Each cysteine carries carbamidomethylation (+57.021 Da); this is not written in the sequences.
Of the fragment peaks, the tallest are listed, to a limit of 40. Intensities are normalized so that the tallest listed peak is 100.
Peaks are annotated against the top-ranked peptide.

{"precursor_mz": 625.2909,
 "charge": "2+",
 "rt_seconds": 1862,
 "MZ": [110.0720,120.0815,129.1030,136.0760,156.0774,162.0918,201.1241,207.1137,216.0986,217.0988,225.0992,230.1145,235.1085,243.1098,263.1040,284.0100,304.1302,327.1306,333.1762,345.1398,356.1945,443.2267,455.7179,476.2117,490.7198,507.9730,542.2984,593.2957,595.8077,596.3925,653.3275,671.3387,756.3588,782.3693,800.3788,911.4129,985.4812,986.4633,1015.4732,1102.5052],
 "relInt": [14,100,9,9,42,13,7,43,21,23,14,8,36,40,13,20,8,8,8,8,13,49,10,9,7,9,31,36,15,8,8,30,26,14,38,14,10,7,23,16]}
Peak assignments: 156.0774 -> y1; 243.1098 -> y2; 356.1945 -> y3; 443.2267 -> y4; 542.2984 -> y5; 671.3387 -> y6; 800.3788 -> y7; 1015.4732 -> y9; 1102.5052 -> y10; 235.1085 -> b2; 225.0992 -> y2-18; 653.3275 -> y6-18; 782.3693 -> y7-18; 911.4129 -> y8-17; 455.7179 -> y8-18(2+); 217.0988 -> b2-18; 304.1302 -> b3-18; 207.1137 -> a2; 201.1241 -> SL internal; 216.0986 -> SQ internal; 327.1306 -> SQE-18 internal; 345.1398 -> SQE internal; 110.0720 -> immonium H; 120.0815 -> immonium F
Peptide: FSSQEEVSLSH
Chance of being right: 99%
Also possible: none
PTMs: none
Formula: C53H80N14O21
Theoretical neutral mass: 1248.5622 Da
Precursor error: +4.0 ppm
Matched intensity: 75%
Neutral mass: 1248.567 Da
Residues whose order the peaks leave open: S3-Q4

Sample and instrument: The biological material was derived from Homo sapiens. The technique used to fragment the peptides was HCD.